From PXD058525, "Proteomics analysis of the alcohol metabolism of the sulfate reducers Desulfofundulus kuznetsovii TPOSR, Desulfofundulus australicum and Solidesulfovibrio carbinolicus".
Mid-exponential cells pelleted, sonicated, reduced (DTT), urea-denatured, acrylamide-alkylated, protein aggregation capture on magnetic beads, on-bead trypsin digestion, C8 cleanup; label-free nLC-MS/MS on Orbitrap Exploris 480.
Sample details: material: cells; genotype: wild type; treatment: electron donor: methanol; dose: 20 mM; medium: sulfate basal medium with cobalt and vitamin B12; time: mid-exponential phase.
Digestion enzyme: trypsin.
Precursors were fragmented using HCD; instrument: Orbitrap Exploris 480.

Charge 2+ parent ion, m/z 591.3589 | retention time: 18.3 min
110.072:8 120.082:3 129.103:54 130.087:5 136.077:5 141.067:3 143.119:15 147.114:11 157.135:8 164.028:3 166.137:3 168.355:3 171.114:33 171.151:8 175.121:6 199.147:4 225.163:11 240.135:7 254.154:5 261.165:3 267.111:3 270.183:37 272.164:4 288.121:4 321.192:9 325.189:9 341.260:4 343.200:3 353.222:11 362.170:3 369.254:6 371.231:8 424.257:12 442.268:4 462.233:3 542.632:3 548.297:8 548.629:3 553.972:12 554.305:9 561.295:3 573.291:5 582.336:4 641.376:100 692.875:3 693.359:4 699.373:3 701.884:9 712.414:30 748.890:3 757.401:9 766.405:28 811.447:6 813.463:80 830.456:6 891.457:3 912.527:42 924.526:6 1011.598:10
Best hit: VAVVTAPAGAAVR
Confidence: very high, 99%
Alternatives: none close
Modifications: none; Calculated mass: 1180.6928 Da; Error: +8.8 ppm; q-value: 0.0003; From protein: Exodeoxyribonuclease 7 large subunit (xseA, A0A4P6I0X3); Protein positions: 157-169
Interpreted peaks: [(143.119, "a2"), (171.114, "b2"), (171.151, "int VV-CO"), (175.121, "y1"), (199.147, "int VV"), (240.135, "int APA"), (254.154, "int VTA-H2O"), (270.183, "b3"), (272.164, "int VTA"), (321.192, "y7 2+"), (369.254, "b4"), (371.231, "int AVVT"), (641.376, "y7"), (712.414, "y8"), (813.463, "y9"), (912.527, "y10"), (1011.598, "y11")]